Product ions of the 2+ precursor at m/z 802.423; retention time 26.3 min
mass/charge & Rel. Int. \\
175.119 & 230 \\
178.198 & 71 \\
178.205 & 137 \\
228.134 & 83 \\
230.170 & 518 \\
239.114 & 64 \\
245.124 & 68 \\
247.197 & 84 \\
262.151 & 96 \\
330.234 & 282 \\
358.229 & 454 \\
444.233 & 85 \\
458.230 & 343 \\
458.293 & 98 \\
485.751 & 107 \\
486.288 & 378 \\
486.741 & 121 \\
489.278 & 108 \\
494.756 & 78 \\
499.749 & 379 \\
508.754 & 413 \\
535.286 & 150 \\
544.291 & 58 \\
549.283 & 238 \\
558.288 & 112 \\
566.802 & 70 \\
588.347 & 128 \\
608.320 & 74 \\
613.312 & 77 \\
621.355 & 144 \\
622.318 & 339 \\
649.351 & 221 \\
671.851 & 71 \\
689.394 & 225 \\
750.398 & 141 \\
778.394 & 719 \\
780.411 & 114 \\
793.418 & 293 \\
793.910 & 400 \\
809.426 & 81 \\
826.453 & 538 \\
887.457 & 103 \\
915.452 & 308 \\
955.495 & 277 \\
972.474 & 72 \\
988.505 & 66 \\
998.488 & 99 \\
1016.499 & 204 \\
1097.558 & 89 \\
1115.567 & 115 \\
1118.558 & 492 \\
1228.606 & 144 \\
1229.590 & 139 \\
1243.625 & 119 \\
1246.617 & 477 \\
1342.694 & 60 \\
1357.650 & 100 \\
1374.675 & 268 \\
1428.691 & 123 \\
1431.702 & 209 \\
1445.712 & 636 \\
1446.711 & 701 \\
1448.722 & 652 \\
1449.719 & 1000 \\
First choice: [+229.1629]-QQYEHTVQVSR
Certainty: 0.99
Mods: a TMT 6/10/11-plex tag on the N-terminus
Chemical formula: C66[13C]4H111N20[15N]O22
Monoisotopic mass: 1602.8317 Da
Matched intensity: 67%
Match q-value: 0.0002
Taxon: Mus musculus
Observed mass: 1602.831 Da
Interpreted peaks: 175.119 -> y1+ | 228.134 -> internal VQ | 230.170 -> intact tag | 239.114 -> internal HT | 245.124 -> y2-NH3+ | 262.151 -> y2+ | 330.234 -> a1+ | 358.229 -> b1+ | 458.230 -> b5++ | 458.293 -> a2+ | 486.288 -> b2+ | 489.278 -> y4+ | 499.749 -> b6-H2O++ | 508.754 -> b6++ | 549.283 -> b7-H2O++ | 558.288 -> b7++ | 588.347 -> y5+ | 613.312 -> b8-H2O++ | 621.355 -> a3+ | 622.318 -> b8++ | 649.351 -> b3+ | 671.851 -> b9++ | 689.394 -> y6+ | 750.398 -> a4+ | 778.394 -> b4+ | 793.418 -> p-H2O++ | 793.910 -> p-NH3++ | 809.426 -> y7-NH3+ | 826.453 -> y7+ | 887.457 -> a5+ | 915.452 -> b5+ | 955.495 -> y8+ | 988.505 -> a6+ | 998.488 -> b6-H2O+ | 1016.499 -> b6+ | 1097.558 -> b7-H2O+ | 1115.567 -> b7+ | 1118.558 -> y9+ | 1228.606 -> y10-H2O+ | 1229.590 -> y10-NH3+ | 1243.625 -> b8+ | 1246.617 -> y10+ | 1342.694 -> b9+

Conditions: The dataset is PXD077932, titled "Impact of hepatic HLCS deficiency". The sample derives from Mus musculus. For digestion, trypsin was used. Spectra were recorded on Orbitrap Fusion Lumos using HCD fragmentation.